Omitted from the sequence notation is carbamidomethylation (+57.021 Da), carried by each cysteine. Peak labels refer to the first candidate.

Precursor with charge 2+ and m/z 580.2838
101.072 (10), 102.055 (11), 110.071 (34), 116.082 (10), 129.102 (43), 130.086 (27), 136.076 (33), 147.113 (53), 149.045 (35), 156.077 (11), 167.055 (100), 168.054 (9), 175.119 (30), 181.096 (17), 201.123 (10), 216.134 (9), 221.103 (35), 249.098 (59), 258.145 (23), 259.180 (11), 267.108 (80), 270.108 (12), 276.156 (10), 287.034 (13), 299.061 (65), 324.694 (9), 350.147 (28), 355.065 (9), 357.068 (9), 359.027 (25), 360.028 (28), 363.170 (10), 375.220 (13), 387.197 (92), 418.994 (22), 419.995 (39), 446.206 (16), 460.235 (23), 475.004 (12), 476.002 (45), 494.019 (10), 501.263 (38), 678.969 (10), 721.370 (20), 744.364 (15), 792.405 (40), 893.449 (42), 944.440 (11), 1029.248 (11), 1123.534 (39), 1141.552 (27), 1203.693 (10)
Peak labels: 147.113 -> y1; 276.156 -> y2; 375.220 -> y3; 721.370 -> y7; 792.405 -> y8; 893.449 -> y9; 267.108 -> b2; 129.102 -> y1-H2O; 130.086 -> y1-NH3; 258.145 -> y2-H2O; 249.098 -> b2-H2O; 350.147 -> b3-H2O; 102.055 -> a1; 110.071 -> H immonium
What it could be: {"EHTATSGTVEK": "99%"}
Chemical formula: C47H78N14O20
Monoisotopic mass: 1158.5517 Da
Precursor mass error: +1.2 ppm
Matched intensity: 34%
From protein: Caveolae-associated protein 4b (cavin4b, Q5PQY9)
Residues whose order the peaks leave open: E1-H2, T5-T8

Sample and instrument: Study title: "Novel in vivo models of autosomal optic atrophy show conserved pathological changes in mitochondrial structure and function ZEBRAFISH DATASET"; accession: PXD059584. Source species: Danio rerio. Recorded for this sample: material: larval heads. Protein cleavage by trypsin. Instrument used: Q Exactive. Note that fragments of known charge are reported as if singly charged.